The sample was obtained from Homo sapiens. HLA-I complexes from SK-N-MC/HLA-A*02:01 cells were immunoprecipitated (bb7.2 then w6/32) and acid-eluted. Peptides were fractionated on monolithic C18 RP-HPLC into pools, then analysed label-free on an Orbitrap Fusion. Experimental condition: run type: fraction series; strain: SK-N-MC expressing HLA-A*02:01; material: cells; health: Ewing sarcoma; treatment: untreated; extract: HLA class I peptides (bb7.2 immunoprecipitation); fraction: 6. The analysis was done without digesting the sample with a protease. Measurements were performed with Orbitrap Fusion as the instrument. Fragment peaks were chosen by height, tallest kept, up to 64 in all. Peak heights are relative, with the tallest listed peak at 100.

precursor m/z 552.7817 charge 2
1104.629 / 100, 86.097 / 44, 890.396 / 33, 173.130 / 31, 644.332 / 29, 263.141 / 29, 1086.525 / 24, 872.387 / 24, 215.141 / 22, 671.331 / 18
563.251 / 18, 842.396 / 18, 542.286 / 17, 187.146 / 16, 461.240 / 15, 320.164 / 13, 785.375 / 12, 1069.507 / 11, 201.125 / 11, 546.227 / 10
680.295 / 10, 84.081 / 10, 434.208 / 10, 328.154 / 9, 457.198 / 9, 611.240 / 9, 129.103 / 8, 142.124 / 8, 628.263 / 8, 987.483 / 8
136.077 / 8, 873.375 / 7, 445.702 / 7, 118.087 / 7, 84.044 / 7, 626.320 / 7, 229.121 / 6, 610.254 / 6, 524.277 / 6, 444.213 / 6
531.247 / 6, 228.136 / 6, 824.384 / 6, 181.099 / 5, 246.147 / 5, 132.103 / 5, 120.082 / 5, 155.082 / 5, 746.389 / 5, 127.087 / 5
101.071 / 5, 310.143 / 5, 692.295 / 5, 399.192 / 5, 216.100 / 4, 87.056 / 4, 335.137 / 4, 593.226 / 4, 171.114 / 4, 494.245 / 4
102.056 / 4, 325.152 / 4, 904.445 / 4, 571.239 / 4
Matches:
- SLDTNITNQV (prob. 99%)
Elemental formula: C45H77N13O19
Error: +2.7 ppm
Matched intensity: 29%
Backbone bonds with an ion: 5 of 9
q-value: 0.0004
Protein's organism: Homo sapiens
Precursor neutral mass: 1103.549 Da
Residues whose order the peaks leave open: S1-L2, D3-N5, T7-N8
Peak labels: 84.044 -> imm Q-NH3, 86.097 -> imm L/I, 87.056 -> imm N, 101.071 -> imm Q, 118.087 -> y1, 173.130 -> a2, 201.125 -> b2, 228.136 -> y2-H2O, 229.121 -> y2-NH3, 246.147 -> y2, 399.192 -> b4-H2O, 444.213 -> y4-NH3, 461.240 -> y4, 531.247 -> b5, 626.320 -> b6-H2O, 644.332 -> b6, 842.396 -> b8-NH3, 904.445 -> y8, 987.483 -> b9